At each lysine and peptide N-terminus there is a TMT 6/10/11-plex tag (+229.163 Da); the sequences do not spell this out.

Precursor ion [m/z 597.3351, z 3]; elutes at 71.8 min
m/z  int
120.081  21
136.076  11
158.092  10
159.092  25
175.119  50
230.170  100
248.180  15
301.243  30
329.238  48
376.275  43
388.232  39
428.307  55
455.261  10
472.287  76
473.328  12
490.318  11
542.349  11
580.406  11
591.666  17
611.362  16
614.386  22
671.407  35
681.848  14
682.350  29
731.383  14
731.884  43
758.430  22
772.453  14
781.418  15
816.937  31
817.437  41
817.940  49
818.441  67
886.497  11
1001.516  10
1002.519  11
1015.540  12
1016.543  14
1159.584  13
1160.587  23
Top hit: VVWGTNEFRPISR
Conf.: confident, 99%
Mods: only the fixed ones | Formula: C79[13C]4H129N22[15N]O21 | Calculated monoisotopic mass: 1788.9838 Da | Precursor mass error: -0.2 ppm | Bond coverage: 9 of 12 | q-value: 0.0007 | Protein: alpha-1,2-Mannosidase (alpha-Man-Ic, Q8IMK0) | Residues: 89-101 | Observed mass: 1788.983 Da | Residues whose order the peaks leave open: F8-R9, P10-S12
Matched peaks: 120.081 (imm. F) | 158.092 (y1-NH3) | 159.092 (imm. W) | 175.119 (y1) | 230.170 (cleaved tag) | 301.243 (a1) | 329.238 (b1) | 388.232 (y6²⁺) | 428.307 (b2) | 455.261 (y4-NH3) | 472.287 (y4) | 611.362 (y5-NH3) | 614.386 (b3) | 671.407 (b4) | 681.848 (y11²⁺) | 731.383 (y12²⁺) | 758.430 (y6-NH3) | 772.453 (b5) | 886.497 (b6) | 1001.516 (y8-NH3) | 1002.519 (y8-NH3 iso1) | 1015.540 (b7) | 1016.543 (b7 iso1) | 1159.584 (y10-NH3)

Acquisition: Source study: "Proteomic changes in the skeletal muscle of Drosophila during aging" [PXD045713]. The biological source of the sample is Drosophila melanogaster. Sample conditions: run type: fraction series; strain: w1118; material: thorax (skeletal muscle), male; mixed conditions: age 1 week and 8 weeks; fraction: 7. Proteolytic enzyme: trypsin. Acquired on Orbitrap Fusion with HCD.